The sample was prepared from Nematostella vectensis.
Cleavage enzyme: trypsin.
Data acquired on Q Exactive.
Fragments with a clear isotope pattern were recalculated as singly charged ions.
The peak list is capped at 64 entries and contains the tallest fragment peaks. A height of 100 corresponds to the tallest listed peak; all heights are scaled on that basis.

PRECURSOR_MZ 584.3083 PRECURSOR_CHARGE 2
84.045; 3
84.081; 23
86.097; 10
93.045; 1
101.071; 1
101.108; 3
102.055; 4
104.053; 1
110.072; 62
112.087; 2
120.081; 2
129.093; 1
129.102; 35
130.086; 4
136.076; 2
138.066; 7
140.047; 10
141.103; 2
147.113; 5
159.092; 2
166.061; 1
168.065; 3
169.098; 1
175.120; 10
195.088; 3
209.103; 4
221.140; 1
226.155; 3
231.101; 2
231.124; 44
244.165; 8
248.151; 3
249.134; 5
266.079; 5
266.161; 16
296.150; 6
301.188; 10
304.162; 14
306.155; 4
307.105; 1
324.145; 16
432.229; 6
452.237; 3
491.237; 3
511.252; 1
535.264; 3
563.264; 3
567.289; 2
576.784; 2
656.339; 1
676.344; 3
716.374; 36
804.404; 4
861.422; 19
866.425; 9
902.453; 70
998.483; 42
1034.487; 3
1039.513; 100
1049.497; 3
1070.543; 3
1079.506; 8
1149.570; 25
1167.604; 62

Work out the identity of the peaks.
y1 147.113, y2 244.165, y3 301.188, y4 432.229, y8 716.374, y9 902.453, y10 1039.513, b2 266.161, b3 452.237, b10^2 511.252, y1-18 129.102, y1-17 130.086, y2-18 226.155, b2-18 248.151, b2-17 249.134, a1 101.108, p 1167.604, int(HW-28) 296.150, int(HW) 324.145, imm(K-17) 84.081, imm(L/I) 86.097, imm(M) 104.053, imm(H) 110.072, imm(W) 159.092

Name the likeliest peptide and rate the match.
KHWGGGIMGPK
Estimated confidence: confident
Not ruled out: none

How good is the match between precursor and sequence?
m/z (calc) = 584.3082; error = +0.1 ppm.

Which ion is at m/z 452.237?
You are looking at b3 at m/z 452.237, which corresponds to the first 3 residues (KHW), charge 1+.

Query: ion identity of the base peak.
The peak at m/z 1039.513 comes from y10, that is, the last 10 residues (HWGGGIMGPK), charge 1+.

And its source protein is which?
60S ribosomal protein L7a (NEMVEDRAFT_v1g236492, A7RN14), residues 235 to 245.